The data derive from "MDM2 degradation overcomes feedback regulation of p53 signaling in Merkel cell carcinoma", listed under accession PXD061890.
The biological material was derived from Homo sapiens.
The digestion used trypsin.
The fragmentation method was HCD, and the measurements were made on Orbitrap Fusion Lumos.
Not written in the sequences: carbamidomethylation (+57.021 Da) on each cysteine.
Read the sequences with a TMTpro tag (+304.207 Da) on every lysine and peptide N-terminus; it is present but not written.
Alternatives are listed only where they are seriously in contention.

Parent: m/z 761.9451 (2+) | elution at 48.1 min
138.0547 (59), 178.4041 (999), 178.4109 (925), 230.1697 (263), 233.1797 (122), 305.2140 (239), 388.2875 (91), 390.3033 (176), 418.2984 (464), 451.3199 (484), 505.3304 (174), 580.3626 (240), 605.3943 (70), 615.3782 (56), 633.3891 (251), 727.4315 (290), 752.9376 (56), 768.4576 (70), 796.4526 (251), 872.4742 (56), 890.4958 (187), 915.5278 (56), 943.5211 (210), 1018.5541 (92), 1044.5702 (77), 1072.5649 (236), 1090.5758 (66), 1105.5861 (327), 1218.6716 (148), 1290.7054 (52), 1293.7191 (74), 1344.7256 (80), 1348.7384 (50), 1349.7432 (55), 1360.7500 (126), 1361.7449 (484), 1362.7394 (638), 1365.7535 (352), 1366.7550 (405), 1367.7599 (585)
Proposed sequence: LSQYFEK 99%
Modifications: only the fixed ones; Chemical formula: C59[13C]14H113N11[15N]4O19; Monoisotopic mass: 1521.8688 Da; Error: +4.5 ppm; Backbone bonds with an ion: 6 of 6; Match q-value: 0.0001; Taxon: Homo sapiens; Neutral mass: 1521.876 Da; Order taken from the database: none
Fragment matches:
305.2140  cleaved tag
390.3033  a(1)
418.2984  b(1)
451.3199  y(1)
505.3304  b(2)
580.3626  y(2)
605.3943  a(3)
615.3782  b(3)-18
633.3891  b(3)
727.4315  y(3)
752.9376  precursor-18^2
768.4576  a(4)
796.4526  b(4)
890.4958  y(4)
915.5278  a(5)
943.5211  b(5)
1018.5541  y(5)
1044.5702  a(6)
1072.5649  b(6)
1105.5861  y(6)